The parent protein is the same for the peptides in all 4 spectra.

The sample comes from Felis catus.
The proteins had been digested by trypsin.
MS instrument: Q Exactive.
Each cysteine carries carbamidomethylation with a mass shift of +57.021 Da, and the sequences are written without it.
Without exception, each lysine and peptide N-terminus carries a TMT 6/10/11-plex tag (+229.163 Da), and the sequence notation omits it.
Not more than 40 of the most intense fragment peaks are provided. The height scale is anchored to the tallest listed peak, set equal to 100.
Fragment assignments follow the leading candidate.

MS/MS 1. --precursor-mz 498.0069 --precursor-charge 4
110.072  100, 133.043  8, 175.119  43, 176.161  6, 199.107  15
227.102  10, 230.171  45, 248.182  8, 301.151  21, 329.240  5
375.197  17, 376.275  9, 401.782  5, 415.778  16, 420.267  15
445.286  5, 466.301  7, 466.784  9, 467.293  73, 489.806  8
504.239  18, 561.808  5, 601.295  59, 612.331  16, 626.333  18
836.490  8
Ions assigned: H immonium (110.072), C(cam) immonium (133.043), y1 (175.119), int PE-CO (199.107), int PE (227.102), cleaved tag (230.171), y5²⁺ (301.151), b1 (329.240), y3 (375.197), b4²⁺ (415.778), y4 (504.239), y5 (601.295), b7²⁺ (626.333)
Proposed peptide: VGSKCCTHPEAER
Probability correct: 0.99
Next best: none in contention

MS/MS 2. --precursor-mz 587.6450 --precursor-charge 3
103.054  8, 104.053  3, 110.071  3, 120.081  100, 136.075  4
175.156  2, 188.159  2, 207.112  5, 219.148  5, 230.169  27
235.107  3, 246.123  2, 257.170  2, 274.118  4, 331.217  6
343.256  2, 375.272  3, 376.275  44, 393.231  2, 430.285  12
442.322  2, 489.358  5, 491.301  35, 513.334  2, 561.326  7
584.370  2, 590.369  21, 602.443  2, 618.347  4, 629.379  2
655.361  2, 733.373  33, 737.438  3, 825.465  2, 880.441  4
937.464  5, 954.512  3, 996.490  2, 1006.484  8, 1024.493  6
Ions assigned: M immonium (104.053), F immonium (120.081), int SF-CO (207.112), cleaved tag (230.169), int SF (235.107), b1 (331.217), y1 (376.275), b2 (430.285), y2 (491.301), b3 (561.326), y3 (590.369), b4 (618.347), b5 (733.373), y4 (737.438), b6 (880.441), b7 (937.464), b8-H2O (1006.484), b8 (1024.493)
Proposed peptide: TVMGDFGSFVDK
Probability correct: 0.99
Next best: none in contention

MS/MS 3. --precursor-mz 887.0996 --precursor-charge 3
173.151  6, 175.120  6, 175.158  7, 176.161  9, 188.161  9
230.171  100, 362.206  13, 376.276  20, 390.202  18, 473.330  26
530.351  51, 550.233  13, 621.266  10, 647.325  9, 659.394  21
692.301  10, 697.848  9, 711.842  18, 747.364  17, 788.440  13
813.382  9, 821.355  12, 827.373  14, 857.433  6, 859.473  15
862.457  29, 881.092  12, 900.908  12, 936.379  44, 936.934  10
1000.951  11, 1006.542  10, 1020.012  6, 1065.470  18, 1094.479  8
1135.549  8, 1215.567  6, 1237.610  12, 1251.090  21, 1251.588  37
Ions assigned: cleaved tag (230.171), a1 (362.206), y1 (376.276), b1 (390.202), y2 (473.330), y3 (530.351), b2 (550.233), b3 (621.266), b7²⁺ (647.325), y4 (659.394), b4 (692.301), b8²⁺ (711.842), b9²⁺ (747.364), y5 (788.440), b5 (821.355), b10²⁺ (827.373), y6 (859.473), y11²⁺ (862.457), parent-H2O³⁺ (881.092), b11²⁺ (900.908), b6 (936.379), b13²⁺ (1000.951), y7 (1006.542), y14²⁺ (1020.012), b14²⁺ (1065.470), y16²⁺ (1135.549), y9 (1237.610)
Proposed peptide: CCAAEDKEACFAEEGPK
Probability correct: 0.99
Next best: none in contention

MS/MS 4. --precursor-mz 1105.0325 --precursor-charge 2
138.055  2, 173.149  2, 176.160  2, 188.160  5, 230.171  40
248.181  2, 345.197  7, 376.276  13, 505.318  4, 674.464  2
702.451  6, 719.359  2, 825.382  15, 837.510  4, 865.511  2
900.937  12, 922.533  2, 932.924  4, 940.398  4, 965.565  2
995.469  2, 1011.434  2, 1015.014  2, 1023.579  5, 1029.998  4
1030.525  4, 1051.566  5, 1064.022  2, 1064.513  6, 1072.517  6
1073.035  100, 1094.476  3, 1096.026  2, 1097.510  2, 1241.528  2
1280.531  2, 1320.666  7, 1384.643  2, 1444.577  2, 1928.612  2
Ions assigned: cleaved tag (230.171), b1 (345.197), y1 (376.276), y2 (505.318), a2 (674.464), b2 (702.451), y4 (825.382), a3 (837.510), b3 (865.511), b4 (922.533), y11²⁺ (932.924), y5 (940.398), y6 (1011.434), a5 (1023.579), b5 (1051.566), y7-CH4SO (1094.476), parent-H2O²⁺ (1096.026), y9-CH4SO (1280.531), b8-CH4SO (1320.666)
Proposed peptide: DKYGEM(ox)ADCCEK
Probability correct: 0.99
Next best: none in contention

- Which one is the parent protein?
  Albumin (ALB, P49064).

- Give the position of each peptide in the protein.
  DKYGEMADCCEK (106-117), VGSKCCTHPEAER (457-469), TVMGDFGSFVDK (570-581), CCAAEDKEACFAEEGPK (582-598).

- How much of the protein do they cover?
  54 of 608 residues, which is 9%.